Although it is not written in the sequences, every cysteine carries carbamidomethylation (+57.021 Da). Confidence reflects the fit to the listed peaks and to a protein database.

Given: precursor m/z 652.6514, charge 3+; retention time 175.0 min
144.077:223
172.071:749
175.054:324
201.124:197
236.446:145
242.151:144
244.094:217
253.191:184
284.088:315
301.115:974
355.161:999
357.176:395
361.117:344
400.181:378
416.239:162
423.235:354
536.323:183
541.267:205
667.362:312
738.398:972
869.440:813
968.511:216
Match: [Carbamyl]-QEVFSPEQVMAMLFTR, 90%
Molecular formula: C86H134N22O26S2; Calculated mass: 1954.9281 Da; Bonds covered: 9 of 15; Protein: Uncharacterized protein (NEMVEDRAFT_v1g233881, A7RFJ9); Taxon: Nematostella vectensis; Neutral mass: 1954.932 Da; Order not fixed by the main ion series: F4-Q8, F14-R16
Peaks accounted for:
  423.235 y3
  536.323 y4
  667.362 y5
  738.398 y6
  869.440 y7
  968.511 y8
  172.071 b1
  301.115 b2
  400.181 b3
  284.088 b2-NH3
  144.077 a1
  355.161 int(PEQ)
  357.176 int(EQV)

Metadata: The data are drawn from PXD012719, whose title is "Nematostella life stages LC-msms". Taxon: Nematostella vectensis. The protease used was trypsin. Data were collected with HCD fragmentation on Q Exactive.